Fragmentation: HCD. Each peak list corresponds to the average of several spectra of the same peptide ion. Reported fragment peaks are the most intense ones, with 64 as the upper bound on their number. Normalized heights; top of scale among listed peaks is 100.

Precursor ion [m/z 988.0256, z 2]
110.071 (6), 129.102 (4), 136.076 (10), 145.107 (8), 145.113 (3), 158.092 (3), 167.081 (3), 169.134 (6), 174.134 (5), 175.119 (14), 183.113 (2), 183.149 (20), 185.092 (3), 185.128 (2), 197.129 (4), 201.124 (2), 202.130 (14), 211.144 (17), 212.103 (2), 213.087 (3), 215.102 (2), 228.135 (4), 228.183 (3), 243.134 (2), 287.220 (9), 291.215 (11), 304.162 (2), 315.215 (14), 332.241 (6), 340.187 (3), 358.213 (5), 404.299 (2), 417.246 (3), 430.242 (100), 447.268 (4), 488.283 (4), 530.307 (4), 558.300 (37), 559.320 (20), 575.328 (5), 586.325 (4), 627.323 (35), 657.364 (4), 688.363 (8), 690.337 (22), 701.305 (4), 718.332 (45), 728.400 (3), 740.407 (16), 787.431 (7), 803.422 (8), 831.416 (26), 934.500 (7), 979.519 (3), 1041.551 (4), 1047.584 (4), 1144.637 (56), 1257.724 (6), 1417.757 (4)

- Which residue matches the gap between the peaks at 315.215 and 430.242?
  Gap of 115.027 observed, consistent with residue mass 115.027 for aspartate (D).

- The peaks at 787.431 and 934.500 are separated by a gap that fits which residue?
  The step is 147.069; phenylalanine (F) has residue mass 147.068 and matches it.

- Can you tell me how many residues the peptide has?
  It contains 16 residues.

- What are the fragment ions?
  145.107 -> intact tag, 158.092 -> y1-NH3, 174.134 -> a1, 175.119 -> y1, 183.149 -> IP-CO internal, 185.128 -> AL internal, 202.130 -> b1, 211.144 -> IP internal, 243.134 -> LE internal, 287.220 -> a2, 304.162 -> y2, 315.215 -> b2, 358.213 -> PLF internal, 417.246 -> y3, 430.242 -> b3, 488.283 -> y4, 530.307 -> a4, 558.300 -> b4, 559.320 -> y5, 586.325 -> PLFVE internal, 657.364 -> PLFVEA internal, 688.363 -> y6, 690.337 -> a5, 701.305 -> b5-NH3, 718.332 -> b5, 787.431 -> y7, 803.422 -> a6, 831.416 -> b6, 934.500 -> y8, 979.519 -> precursor-NH3^2+, 1041.551 -> b8, 1047.584 -> y9, 1144.637 -> y10, 1257.724 -> y11, 1417.757 -> y12

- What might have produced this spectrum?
  [iTRAQ4plex]-GIDQC[Carbamidomethyl]IPLFVEAALER
Assignment confidence: 99%

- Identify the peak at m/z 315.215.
  Ion b2 is the peak at m/z 315.215: the first 2 residues (GI), charge 1+.

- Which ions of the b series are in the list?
  b1, b2, b3, b4, b5, b6 and b8.

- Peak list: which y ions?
  y1, y2, y3, y4, y5, y6, y7, y8, y9, y10, y11 and y12.